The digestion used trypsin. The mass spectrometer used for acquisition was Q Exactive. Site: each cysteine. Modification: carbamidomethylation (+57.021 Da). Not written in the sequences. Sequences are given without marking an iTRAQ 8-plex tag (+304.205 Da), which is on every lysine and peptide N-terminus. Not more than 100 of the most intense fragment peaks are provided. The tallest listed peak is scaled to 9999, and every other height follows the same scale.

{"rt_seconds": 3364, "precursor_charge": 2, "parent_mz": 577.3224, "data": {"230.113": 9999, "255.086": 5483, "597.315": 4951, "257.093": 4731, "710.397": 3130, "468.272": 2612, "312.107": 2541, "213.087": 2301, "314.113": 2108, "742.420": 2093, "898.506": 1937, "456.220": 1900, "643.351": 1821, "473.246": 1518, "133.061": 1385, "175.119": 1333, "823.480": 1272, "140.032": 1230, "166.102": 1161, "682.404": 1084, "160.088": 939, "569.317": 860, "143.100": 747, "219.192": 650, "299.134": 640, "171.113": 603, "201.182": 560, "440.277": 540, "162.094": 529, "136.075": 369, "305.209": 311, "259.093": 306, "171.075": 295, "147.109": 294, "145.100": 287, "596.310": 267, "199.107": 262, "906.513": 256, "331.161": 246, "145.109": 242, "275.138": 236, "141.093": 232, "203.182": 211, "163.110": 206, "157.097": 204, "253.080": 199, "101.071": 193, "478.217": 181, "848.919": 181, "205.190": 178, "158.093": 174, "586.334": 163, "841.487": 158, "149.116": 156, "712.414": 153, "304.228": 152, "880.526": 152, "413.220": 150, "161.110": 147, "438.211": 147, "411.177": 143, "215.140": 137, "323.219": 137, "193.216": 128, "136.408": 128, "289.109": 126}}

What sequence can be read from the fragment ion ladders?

From precursor m/z 577.3224 and charge 2+, the neutral mass comes to 1152.630 Da.

The y series is read from the C-terminus and starts from water plus a proton (19.018):
y1 133.061: +114.043 = N
y2 230.113: +97.052 = P
y3 331.161: +101.048 = T
Subtracting the last y ion from MH+: 822.48 = a gap, left open

b ladder, starting at 1.007 for a proton, read from the N-terminus:
b1 468.272: +467.265 = Y with the terminal +304.21
b2 597.315: +129.043 = E
b3 710.397: +113.082 = L/I
b4 823.480: +113.083 = L/I
From the final b ion to the whole peptide (MH+ minus water): 312.15 = a gap, left open

The match is YEILTPN (calculated mass 1152.633 Da). The ladders do not distinguish L from I.

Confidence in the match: highly likely, 95%
Identified fragments: [(133.061, "y_1"), (136.075, "immonium Y"), (171.113, "TP-CO internal"), (199.107, "TP internal"), (213.087, "y_2-NH3"), (230.113, "y_2"), (305.209, "tag ion"), (331.161, "y_3"), (440.277, "a_1"), (468.272, "b_1"), (569.317, "a_2"), (597.315, "b_2"), (682.404, "a_3"), (710.397, "b_3"), (823.480, "b_4"), (906.513, "b_5-H2O")]